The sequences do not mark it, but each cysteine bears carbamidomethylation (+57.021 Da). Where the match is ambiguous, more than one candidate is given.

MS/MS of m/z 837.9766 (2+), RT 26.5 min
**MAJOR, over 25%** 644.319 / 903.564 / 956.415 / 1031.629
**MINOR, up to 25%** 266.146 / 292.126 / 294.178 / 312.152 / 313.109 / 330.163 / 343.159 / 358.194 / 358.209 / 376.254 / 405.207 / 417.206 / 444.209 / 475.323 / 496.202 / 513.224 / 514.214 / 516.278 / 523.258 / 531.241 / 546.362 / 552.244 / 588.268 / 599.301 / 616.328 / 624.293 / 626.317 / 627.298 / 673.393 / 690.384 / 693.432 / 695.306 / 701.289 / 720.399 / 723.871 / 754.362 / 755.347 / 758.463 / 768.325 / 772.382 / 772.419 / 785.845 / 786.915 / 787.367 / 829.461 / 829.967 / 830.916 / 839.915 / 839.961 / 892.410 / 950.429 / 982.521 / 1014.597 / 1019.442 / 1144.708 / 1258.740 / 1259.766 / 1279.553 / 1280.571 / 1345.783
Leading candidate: LSESNIQPIFAVTKK, 99%
Mass error: +2.0 ppm | Intensity explained: 56% | Backbone bonds with an ion: 9 of 14 | Observed mass: 1673.939 Da
Peak annotations: 903.56 [y8], 1031.63 [y9], 644.32 [b6], 376.25 [y3], 531.24 [b5], 772.38 [b7], 829.97 [precursor-NH3²⁺+i], 513.22 [b5-H2O], 1144.71 [y10], 546.36 [y5], 1258.74 [y11], 1014.60 [y9-NH3], 829.46 [precursor-NH3²⁺], 616.33 [a6], 626.32 [b6-H2O], 693.43 [y6], 312.15 [b3-H2O], 444.21 [internal ESNI], 514.21 [b5-NH3], 673.39 [y12²⁺], 754.36 [b7-H2O], 417.21 [b4], 1345.78 [y12], 330.16 [b3], 475.32 [y4], 772.42 [y14-H2O²⁺], 627.30 [b6-NH3], 358.21 [internal PIF], 982.52 [b9], 755.35 [b7-NH3]

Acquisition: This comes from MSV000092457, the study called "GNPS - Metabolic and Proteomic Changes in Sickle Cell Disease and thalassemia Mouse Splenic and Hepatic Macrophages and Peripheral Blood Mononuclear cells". The sample was sourced from Mus musculus. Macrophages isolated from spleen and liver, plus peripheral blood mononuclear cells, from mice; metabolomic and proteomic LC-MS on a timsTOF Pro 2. Recorded for this sample: material: spleen macrophages; health: beta-thalassemia; genotype: Hbbth3/+ (heterozygous beta1/beta2 globin deletion). The proteins underwent trypsin digestion. MS/MS acquired on timsTOF Pro 2.